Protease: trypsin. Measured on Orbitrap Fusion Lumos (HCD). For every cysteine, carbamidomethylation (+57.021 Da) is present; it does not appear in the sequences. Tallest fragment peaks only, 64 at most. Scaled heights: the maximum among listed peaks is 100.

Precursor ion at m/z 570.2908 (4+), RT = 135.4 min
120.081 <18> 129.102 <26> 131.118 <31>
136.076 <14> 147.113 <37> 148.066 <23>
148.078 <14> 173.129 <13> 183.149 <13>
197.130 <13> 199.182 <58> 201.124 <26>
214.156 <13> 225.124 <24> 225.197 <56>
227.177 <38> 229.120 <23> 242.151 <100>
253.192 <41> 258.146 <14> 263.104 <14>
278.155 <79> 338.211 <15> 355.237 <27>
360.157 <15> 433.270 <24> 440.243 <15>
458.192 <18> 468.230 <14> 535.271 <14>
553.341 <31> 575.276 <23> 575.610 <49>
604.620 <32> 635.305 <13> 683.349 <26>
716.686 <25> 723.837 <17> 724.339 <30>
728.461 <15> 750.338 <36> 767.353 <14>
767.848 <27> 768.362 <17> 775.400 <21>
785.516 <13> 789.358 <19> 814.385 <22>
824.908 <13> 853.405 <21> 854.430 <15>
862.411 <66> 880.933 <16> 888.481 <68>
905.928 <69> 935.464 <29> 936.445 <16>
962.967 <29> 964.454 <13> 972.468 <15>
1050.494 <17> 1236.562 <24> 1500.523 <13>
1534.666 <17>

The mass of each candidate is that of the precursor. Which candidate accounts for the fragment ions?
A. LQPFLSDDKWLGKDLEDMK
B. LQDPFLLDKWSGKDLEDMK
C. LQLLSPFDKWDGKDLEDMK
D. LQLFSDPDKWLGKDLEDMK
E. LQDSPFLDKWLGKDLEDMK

Choice C (LQLLSPFDKWDGKDLEDMK).

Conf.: 0.99
Fragment matches: 120.081 (F immonium), 129.102 (y1-18), 147.113 (y1), 214.156 (a2), 225.124 (b2-17), 242.151 (b2), 278.155 (y2), 338.211 (b3-17), 355.237 (b3), 360.157 (internal-PFD), 468.230 (y8^2), 575.276 (y14^3), 635.305 (y5), 750.338 (y6), 789.358 (internal-PFDKWD), 853.405 (y14-18^2), 862.411 (y14^2), 905.928 (y15^2), 935.464 (y8), 1050.494 (y9), 1236.562 (y10)